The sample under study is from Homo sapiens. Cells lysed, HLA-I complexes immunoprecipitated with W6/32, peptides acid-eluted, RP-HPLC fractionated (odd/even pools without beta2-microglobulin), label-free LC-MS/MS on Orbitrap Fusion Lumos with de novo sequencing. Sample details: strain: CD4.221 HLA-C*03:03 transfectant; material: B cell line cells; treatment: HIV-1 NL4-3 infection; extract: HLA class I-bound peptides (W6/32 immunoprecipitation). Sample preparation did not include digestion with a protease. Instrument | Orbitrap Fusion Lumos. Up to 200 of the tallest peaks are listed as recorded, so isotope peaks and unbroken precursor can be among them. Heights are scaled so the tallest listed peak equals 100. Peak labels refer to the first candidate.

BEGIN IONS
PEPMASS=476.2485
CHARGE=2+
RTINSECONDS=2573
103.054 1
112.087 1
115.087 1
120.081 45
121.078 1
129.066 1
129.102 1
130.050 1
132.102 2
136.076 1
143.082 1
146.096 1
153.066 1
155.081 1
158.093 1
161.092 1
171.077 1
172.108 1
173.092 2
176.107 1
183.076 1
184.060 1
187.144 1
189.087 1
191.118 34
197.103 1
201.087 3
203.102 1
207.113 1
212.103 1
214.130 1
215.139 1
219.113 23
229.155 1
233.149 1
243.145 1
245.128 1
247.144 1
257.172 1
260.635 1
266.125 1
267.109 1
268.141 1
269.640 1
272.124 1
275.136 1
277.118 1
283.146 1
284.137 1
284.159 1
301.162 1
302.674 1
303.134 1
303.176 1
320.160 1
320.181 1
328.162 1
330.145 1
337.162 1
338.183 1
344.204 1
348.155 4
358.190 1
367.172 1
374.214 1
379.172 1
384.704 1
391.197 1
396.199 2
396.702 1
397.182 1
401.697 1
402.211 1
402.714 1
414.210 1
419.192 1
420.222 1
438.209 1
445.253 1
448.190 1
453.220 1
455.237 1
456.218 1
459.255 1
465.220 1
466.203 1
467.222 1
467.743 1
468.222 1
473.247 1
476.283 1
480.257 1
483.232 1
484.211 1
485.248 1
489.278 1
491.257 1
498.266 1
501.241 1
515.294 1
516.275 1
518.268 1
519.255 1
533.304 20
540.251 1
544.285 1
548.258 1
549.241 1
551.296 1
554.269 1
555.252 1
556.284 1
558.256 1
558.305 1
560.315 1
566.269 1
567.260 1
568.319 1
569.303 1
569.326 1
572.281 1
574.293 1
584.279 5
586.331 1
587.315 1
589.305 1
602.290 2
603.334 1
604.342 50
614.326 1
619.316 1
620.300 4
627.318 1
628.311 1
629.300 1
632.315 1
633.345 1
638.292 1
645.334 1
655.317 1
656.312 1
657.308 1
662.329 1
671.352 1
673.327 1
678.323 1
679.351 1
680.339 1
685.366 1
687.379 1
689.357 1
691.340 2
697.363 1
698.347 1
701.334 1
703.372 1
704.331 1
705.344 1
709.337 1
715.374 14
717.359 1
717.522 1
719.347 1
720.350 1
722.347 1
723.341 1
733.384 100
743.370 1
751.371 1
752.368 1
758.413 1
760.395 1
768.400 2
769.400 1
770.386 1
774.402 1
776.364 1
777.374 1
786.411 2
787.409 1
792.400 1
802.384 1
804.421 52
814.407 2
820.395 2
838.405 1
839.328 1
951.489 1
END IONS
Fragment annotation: imm(R-NH3) at 112.087, imm(F) at 120.081, internal AG at 129.066, y(1)+ at 132.102, internal ST-CO at 161.092, internal ST-H2O at 171.077, internal AE-CO at 173.092, internal AE-H2O at 183.076, internal ST at 189.087, a(2)+ at 191.118, internal AE at 201.087, internal GR at 214.130, y(2)-H2O+ at 215.139, b(2)+ at 219.113, y(2)+ at 233.149, internal AEA at 272.124, internal GRS at 301.162, y(6)++ at 302.674, y(6)++ iso1 at 303.176, a(3)+ at 320.160, y(3)+ at 320.181, b(3)-H2O+ at 330.145, b(3)+ at 348.155, y(7)-H2O++ at 358.190, a(4)+ at 391.197, b(8)-H2O++ at 401.697, internal GRST at 402.211, y(8)++ at 402.714, internal EAGR at 414.210, b(4)+ at 419.192, y(4)-NH3+ at 459.255, y(5)-H2O+ at 515.294, y(5)-NH3+ at 516.275, y(5)+ at 533.304, y(6)-H2O+ at 586.331, y(6)-NH3+ at 587.315, y(6)+ at 604.342, b(6)+ at 632.315, b(7)-H2O+ at 701.334, y(7)-H2O+ at 715.374, b(7)+ at 719.347, b(7)+ iso1 at 720.350, y(7)+ at 733.384, y(8)-H2O+ at 786.411, y(8)-H2O+ iso1 at 787.409, a(8)+ at 792.400, b(8)-H2O+ at 802.384, y(8)+ at 804.421, b(8)+ at 820.395, parent+ at 951.489
Suggested sequence: FAEAGRSTL (0.99)
Formula: C41H66N12O14
Protein match: ATP-dependent DNA helicase PIF1 (PIF1, Q9H611)
Protein positions: 80-88
Taxon: Homo sapiens
Measured neutral mass: 950.482 Da